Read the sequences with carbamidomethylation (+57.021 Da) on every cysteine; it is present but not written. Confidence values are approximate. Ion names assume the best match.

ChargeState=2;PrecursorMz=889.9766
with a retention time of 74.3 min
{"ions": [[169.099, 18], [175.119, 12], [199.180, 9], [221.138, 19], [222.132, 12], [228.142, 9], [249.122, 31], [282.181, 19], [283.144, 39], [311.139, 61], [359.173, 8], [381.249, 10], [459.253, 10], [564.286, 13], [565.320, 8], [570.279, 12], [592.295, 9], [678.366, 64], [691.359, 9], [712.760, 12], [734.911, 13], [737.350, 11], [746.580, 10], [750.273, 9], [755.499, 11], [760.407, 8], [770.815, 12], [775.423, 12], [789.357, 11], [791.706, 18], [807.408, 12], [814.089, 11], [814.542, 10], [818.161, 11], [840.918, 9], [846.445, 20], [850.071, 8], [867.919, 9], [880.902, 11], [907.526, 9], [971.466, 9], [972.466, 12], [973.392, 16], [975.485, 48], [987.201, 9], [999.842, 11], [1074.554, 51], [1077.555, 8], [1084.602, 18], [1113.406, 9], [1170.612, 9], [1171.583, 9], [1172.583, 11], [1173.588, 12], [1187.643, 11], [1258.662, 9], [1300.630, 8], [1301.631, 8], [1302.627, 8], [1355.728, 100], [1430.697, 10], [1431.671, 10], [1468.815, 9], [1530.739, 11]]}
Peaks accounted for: 175.119: y1 +R | 846.445: y9 | 975.485: y10 +E | 1074.554: y11 +V | 1187.643: y12 +I | 1258.662: y13 +A | 1355.728: y14 +P | 678.366: y14++ | 1468.815: y15 +L | 734.911: y15++ | 311.139: b2 +YF | 1170.612: y12-NH3 | 283.144: a2 | 169.099: PA internal | 282.181: LPA internal | 381.249: PAIV internal
Possible peptides:
#1 YFLPAIVENTTALGGGR 99%
PTMs: none
Matched intensity: 48%
Backbone bonds with an ion: 8 of 16

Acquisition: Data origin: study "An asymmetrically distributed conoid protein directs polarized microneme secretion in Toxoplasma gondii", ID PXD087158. Taxon: Toxoplasma gondii ME49. Biotinylated proteins enriched on streptavidin magnetic beads, separated by SDS-PAGE, in-gel reduced, alkylated and trypsin-digested; peptides analysed by LC-MS/MS on Orbitrap Astral and Orbitrap Eclipse. Recorded for this sample: extract: streptavidin enrichment of biotinylated proteins, in-gel tryptic digest. Proteolysis: trypsin.